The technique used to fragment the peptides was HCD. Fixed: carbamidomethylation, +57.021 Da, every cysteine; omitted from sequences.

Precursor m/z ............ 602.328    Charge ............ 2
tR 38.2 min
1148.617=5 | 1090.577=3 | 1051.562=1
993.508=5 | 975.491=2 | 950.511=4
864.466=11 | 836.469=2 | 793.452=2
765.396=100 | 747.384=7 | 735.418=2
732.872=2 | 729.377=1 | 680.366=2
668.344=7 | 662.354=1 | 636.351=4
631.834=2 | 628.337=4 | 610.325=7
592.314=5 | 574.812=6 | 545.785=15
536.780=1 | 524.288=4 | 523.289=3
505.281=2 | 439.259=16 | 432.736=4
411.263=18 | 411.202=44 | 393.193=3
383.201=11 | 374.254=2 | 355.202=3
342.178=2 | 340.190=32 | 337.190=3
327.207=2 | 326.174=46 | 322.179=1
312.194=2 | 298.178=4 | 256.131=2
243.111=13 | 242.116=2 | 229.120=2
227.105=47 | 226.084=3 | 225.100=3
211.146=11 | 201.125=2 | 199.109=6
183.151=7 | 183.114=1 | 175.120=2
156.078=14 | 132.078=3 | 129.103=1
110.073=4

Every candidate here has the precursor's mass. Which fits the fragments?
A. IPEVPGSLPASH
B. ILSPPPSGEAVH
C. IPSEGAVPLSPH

Option A. Ion matches (b and y): 16 for A, 3 for B and 6 for C.

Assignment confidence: firm, 99%
Fragment assignments:
- imm(H), 110.073
- y1, 156.078
- internal SL-H2O, 183.114
- a2, 183.151
- internal PE-CO, 199.109
- internal SL, 201.125
- b2, 211.146
- y2-H2O, 225.100
- internal PE, 227.105
- internal EV, 229.120
- internal PGS, 242.116
- y2, 243.111
- internal PAS, 256.131
- internal SLP, 298.178
- a3, 312.194
- b3-H2O, 322.179
- internal PEV, 326.174
- b3, 340.190
- internal PGSL, 355.202
- y8++, 383.201
- y4-H2O, 393.193
- y4, 411.202
- a4, 411.263
- y9++, 432.736
- b4, 439.259
- internal PGSLPA, 523.289
- y5, 524.288
- y11-H2O++, 536.780
- y11++, 545.785
- b7-H2O, 662.354
- y7, 668.344
- b7, 680.366
- y8-H2O, 747.384
- y8, 765.396
- b8, 793.452
- y9, 864.466
- y10-H2O, 975.491
- y10, 993.508